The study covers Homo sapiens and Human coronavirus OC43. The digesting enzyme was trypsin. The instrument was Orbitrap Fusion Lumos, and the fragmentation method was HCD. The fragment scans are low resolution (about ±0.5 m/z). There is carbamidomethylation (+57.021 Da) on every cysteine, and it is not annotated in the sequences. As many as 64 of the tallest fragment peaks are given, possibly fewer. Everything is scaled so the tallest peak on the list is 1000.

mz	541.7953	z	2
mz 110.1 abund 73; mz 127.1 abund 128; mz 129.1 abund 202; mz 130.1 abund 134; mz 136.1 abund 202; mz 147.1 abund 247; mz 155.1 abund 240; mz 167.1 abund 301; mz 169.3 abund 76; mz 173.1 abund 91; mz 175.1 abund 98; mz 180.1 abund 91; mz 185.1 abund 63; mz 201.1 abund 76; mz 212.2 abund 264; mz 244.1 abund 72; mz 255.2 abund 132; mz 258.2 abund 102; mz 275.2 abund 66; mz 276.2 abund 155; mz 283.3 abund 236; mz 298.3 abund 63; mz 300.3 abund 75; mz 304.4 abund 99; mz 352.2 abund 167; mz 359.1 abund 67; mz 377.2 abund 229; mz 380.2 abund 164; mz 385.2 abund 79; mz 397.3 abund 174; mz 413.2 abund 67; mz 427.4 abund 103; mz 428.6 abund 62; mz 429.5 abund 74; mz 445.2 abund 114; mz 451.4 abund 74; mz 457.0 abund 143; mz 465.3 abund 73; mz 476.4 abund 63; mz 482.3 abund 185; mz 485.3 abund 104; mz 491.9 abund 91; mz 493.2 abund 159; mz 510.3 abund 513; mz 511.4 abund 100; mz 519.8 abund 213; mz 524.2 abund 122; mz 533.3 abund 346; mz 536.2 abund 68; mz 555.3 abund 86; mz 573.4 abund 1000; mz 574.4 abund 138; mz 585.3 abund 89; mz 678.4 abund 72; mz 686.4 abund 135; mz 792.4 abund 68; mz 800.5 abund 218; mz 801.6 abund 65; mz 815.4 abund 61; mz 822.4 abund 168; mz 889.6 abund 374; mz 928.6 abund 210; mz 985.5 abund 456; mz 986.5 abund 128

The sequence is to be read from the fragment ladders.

Since the precursor at m/z 541.7953 has charge 2+, its neutral mass is 1081.576 Da.

y ladder, starting at 19.018 for water plus a proton, read from the C-terminus:
y1 147.1: +128.1 = K/Q
y2 276.2: +129.1 = E
y3 377.2: +101.0 = T
y4 476.4: +99.2 = V
y5 573.4: +97.0 = P
y6 686.4: +113.0 = L/I
y7 800.5: +114.1 = N
y(n) 928.6: +128.1 = a gap that could be K/Q, or A + G
y(n) 985.5: +56.9 = G
Step from the final y ion to the whole peptide (MH+): 97.1 = P

The b series goes from the N-terminus, and its starting value is a proton (1.007):
b2 155.1: +154.1 = a gap that could be G + P
b3 212.2: +57.1 = G
b4 283.3: +71.1 = A
b5 397.3: +114.0 = N
b6 510.3: +113.0 = L/I

Matched peptide: PGGANIPVTEK. Calculated mass: 1081.577 Da. Telling L from I or K from Q takes more than these masses.

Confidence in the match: 0.99
Fragment annotation:
y1: 147.1
y2: 276.2
y3: 377.2
y4: 476.4
y5: 573.4
y6: 686.4
y7: 800.5
y9: 928.6
y10: 985.5
b2: 155.1
b3: 212.2
b4: 283.3
b5: 397.3
b6: 510.3
y1-H2O: 129.1
y2-H2O: 258.2
y5-H2O: 555.3
b5-NH3: 380.2
a2: 127.1
a4: 255.2
a6: 482.3
a8: 678.4
parent-H2O++: 533.3
b6 M+1: 511.4
y5 M+1: 574.4
y7 M+1: 801.6
y10 M+1: 986.5